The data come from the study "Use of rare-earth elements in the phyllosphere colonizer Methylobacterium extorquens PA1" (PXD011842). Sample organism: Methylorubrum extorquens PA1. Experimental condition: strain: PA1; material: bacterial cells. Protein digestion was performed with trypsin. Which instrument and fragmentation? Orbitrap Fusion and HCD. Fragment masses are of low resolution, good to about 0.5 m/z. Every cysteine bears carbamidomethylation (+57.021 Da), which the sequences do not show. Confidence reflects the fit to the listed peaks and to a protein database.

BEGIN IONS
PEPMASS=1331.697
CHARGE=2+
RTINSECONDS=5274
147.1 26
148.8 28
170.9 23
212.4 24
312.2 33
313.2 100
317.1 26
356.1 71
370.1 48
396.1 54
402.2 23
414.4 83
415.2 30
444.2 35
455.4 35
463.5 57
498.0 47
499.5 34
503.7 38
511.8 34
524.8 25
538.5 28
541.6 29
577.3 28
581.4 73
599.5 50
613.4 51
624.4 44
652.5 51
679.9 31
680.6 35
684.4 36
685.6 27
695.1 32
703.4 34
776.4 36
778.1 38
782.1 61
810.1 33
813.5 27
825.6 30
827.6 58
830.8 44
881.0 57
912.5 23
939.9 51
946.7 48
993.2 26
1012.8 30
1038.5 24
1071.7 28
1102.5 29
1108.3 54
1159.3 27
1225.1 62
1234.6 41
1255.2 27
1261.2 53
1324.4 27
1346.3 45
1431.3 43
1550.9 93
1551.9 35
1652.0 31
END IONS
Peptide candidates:
1. [Carbamyl]-VVAGQTVTVDVPVHFVNEDQAPGIK [40%]
2. anything else [60%]
Neutral mass: 2661.379 Da
Peak annotations:
mz,ion
313.2,b3+
1550.9,y14+
414.4,y4+
581.4,b6-H2O+
613.4,y6+
599.5,b6+
370.1,b4+
1551.9,y14+ isotope
415.2,y4+ isotope
825.6,y15++
147.1,y1+
317.1,y3+